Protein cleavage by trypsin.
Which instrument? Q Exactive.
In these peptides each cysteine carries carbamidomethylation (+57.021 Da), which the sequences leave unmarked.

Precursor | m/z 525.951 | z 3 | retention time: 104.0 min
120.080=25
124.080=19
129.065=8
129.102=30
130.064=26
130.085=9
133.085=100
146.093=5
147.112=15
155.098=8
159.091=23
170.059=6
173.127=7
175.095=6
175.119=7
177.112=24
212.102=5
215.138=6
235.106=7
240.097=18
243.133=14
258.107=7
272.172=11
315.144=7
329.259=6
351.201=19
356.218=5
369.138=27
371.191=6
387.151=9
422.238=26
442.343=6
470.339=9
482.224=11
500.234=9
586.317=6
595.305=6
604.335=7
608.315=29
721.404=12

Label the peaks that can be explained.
[(120.080, "imm F"), (129.065, "int. AG"), (129.102, "y(1)-H2O"), (130.085, "y(1)-NH3"), (147.112, "y(1)"), (159.091, "imm W"), (215.138, "int. EI-CO"), (240.097, "b(2)-H2O"), (243.133, "int. EI"), (258.107, "b(2)"), (315.144, "int. WAG"), (351.201, "y(3)"), (356.218, "int. EIL"), (369.138, "b(3)-H2O"), (371.191, "int. QEI"), (387.151, "b(3)"), (422.238, "y(4)"), (482.224, "b(4)-H2O"), (500.234, "b(4)"), (595.305, "b(5)-H2O"), (608.315, "y(5)"), (721.404, "y(6)")]

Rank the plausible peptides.
EQEILELIWAGFK
Chance of being right: 0.99
Other contenders: -

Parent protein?
Transcriptional regulator, LuxR family (NITMOv2_4457, A0A0K2GIR6), residues 33 to 45.

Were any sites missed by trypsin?
None were missed.

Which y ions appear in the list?
y1, y3, y4, y5 and y6.

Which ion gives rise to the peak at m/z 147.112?
The peak at m/z 147.112 comes from y(1), that is, the last residue (K), charge 1+.